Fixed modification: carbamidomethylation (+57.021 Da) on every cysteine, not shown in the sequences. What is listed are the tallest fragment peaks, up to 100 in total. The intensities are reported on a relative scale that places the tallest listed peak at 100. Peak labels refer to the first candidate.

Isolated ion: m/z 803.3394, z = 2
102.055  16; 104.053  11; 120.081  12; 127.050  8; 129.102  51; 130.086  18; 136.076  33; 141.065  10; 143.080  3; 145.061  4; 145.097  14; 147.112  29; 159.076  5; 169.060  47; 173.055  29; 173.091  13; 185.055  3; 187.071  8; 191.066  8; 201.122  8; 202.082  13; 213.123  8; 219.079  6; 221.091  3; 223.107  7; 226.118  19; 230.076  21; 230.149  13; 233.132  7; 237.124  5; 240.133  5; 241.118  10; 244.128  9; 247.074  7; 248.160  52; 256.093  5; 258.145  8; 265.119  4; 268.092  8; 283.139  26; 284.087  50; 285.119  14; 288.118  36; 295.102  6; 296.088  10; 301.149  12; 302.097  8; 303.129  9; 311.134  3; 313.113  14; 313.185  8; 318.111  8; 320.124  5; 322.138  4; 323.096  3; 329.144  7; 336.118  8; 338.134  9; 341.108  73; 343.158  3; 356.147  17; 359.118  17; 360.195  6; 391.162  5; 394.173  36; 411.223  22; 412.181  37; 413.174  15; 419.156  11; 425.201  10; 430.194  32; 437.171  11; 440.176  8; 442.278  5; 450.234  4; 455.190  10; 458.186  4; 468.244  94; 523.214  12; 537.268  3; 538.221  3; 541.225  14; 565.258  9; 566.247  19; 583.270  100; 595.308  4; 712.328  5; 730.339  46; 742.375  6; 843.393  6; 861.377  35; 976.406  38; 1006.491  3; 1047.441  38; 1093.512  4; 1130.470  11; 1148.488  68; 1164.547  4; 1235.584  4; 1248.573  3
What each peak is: 102.06 is a1; 104.05 is imm(M); 120.08 is imm(F); 129.10 is y1-18; 130.09 is y1-17; 136.08 is imm(Y); 145.06 is int. GD-28; 145.10 is int. TA-28; 147.11 is y1; 159.08 is a2; 169.06 is b2-18; 173.06 is int. GD; 173.09 is int. TA; 187.07 is b2; 201.12 is int. VT; 219.08 is int. DM-28; 221.09 is int. GY; 230.08 is int. GDG; 230.15 is y2-18; 237.12 is int. YT-28; 240.13 is int. GVT-18; 247.07 is int. DM; 248.16 is y2; 258.15 is int. GVT; 265.12 is int. YT; 284.09 is b3-18; 288.12 is int. TAD; 302.10 is b3; 318.11 is int. ADM; 320.12 is int. FN(deam)G; 322.14 is int. GYT; 329.14 is int. GDGV; 336.12 is int. N(deam)GY; 341.11 is b4-18; 359.12 is b4; 411.22 is y3; 419.16 is int. TADM; 430.19 is a5; 440.18 is b5-18; 450.23 is y4-18; 458.19 is b5; 468.24 is y4; 541.23 is b6-18; 565.26 is y5-18; 566.25 is y5-17; 583.27 is y5; 712.33 is y6-18; 730.34 is y6; 861.38 is y7; 976.41 is y8; 1047.44 is y9; 1130.47 is y10-18; 1148.49 is y10
Leading candidate: EGDGVTADMFN(deam)GYTK
Certainty: near certain
Modifications: deamidation on N11; Formula: C68H100N16O27S; Theoretical neutral mass: 1604.6665 Da; Precursor error: -1.4 ppm; Bond coverage: 13 of 14; Protein: Ferritin/DPS domain-containing protein (HMPREF9195_00594, A0AA87NTL7); Protein positions: 118-132; Precursor neutral mass: 1604.664 Da

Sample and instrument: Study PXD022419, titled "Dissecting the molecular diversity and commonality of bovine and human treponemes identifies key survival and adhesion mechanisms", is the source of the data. Experimental condition: material: cell pellet. Proteins were cut into peptides with trypsin. Spectra were acquired on Q Exactive.